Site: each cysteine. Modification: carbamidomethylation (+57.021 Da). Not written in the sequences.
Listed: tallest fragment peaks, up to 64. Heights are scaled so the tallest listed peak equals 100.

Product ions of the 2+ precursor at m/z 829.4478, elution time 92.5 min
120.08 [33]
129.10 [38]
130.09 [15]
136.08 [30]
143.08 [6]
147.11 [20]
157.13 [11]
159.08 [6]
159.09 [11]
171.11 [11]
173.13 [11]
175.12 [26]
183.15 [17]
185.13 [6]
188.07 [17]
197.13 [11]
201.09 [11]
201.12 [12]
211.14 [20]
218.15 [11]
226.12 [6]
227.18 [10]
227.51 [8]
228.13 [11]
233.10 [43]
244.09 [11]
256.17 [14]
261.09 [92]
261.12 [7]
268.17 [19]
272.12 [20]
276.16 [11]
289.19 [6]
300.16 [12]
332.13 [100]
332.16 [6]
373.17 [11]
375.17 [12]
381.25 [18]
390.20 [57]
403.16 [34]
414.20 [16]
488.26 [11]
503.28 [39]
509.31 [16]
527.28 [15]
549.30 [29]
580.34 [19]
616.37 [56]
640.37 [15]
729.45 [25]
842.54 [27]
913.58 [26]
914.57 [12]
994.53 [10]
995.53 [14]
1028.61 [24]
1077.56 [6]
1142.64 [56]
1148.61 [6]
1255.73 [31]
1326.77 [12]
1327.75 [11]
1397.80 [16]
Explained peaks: 147.11 -> y1 +K, 276.16 -> y2 +E, 390.20 -> y3 +N, 503.28 -> y4 +I, 616.37 -> y5 +L, 729.45 -> y6 +I, 842.54 -> y7 +L, 913.58 -> y8 +A, 1028.61 -> y9 +D, 1142.64 -> y10 +N, 1255.73 -> y11 +L, 1326.77 -> y12 +A, 1397.80 -> y13 +A, 261.09 -> b2 +ME, 332.13 -> b3 +A, 403.16 -> b4 +A, 129.10 -> y1-18, 130.09 -> y1-17, 373.17 -> y3-17, 233.10 -> a2, 375.17 -> a4, 143.08 -> internal AA, 157.13 -> internal AL-28, 185.13 -> internal AL, 201.09 -> internal EA, 227.18 -> internal LI, 228.13 -> internal LN, 244.09 -> internal NE, 256.17 -> internal AAL, 272.12 -> internal EAA, 300.16 -> internal DAL, 414.20 -> internal ALND
Sequences that fit: {"MEAALNDALILINEK": "high"}
Elemental formula: C72H124N18O24S
Mass error: +3.2 ppm
Share of listed intensity explained: 66%
Cleavages seen: 13 of 14
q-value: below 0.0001
Taxon: Myxococcus xanthus
Residues the ladder does not order: M1-E2

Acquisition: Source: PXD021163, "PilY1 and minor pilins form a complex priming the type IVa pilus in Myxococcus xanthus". In terms of species, the sample is from Myxococcus xanthus DK 1622. Sample details: strain: DK1622 derivative. Proteins were subjected to digestion with trypsin. The instrument was Q Exactive.